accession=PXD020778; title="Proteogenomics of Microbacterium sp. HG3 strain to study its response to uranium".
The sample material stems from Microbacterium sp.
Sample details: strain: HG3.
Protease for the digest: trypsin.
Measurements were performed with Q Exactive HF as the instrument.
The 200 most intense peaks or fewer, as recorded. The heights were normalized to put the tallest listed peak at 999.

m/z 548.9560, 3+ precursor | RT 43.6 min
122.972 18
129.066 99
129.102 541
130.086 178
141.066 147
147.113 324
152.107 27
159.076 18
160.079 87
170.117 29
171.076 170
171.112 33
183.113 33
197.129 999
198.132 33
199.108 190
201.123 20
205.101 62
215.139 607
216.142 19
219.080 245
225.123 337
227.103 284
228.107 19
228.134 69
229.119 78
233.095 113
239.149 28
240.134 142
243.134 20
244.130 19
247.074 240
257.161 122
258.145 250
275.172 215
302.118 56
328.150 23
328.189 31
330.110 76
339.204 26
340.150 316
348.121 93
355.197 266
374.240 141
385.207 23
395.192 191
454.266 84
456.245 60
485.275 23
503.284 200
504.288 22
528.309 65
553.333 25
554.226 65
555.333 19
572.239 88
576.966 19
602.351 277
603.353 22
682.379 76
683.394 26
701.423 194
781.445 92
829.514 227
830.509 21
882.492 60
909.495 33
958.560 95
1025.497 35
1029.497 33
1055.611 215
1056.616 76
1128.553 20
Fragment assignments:
147.113 → y(1)+ +K
275.172 → y(2)+ +Q
374.240 → y(3)+ +V
503.284 → y(4)+ +E
602.351 → y(5)+ +V
701.423 → y(6)+ +V
829.514 → y(7)+ +K
958.560 → y(8)+ +E
1055.611 → y(9)+ +P
528.309 → y(9)++
243.134 → b(2)+ +EL
129.102 → y(1)-H2O+
130.086 → y(1)-NH3+
257.161 → y(2)-H2O+
258.145 → y(2)-NH3+
485.275 → y(4)-H2O+
225.123 → b(2)-H2O+
340.150 → b(3)-H2O+
572.239 → b(5)-H2O+
1025.497 → b(9)-H2O+
215.139 → a(2)+
171.112 → internal TP-CO
199.108 → internal TP
201.123 → internal LD-CO
205.101 → internal MT-CO
219.080 → internal DM-CO
227.103 → internal PE
228.134 → internal VQ
229.119 → internal LD
233.095 → internal MT
247.074 → internal DM
328.150 → internal TPE
328.189 → internal VVE
330.110 → internal DMT-H2O
348.121 → internal DMT
355.197 → internal PEK
454.266 → internal PEKV
456.245 → internal TPEK
553.333 → internal PEKVV
682.379 → internal PEKVVE
216.142 → a(2)+ 13C
228.107 → internal PE 13C
504.288 → y(4)+ 13C
603.353 → y(5)+ 13C
1056.616 → y(9)+ 13C
Best hit: ELDMTPEKVVEVQK (high)
Monoisotopic mass: 1643.8440 Da
Cleavages seen: 10 of 13
Protein: RNA polymerase sigma factor (NMQ05_08380, A0ACD4BAZ8)
Position in protein: 286-299
Observed mass: 1643.846 Da
Stretches of unproven order: E1-L2, D3-T5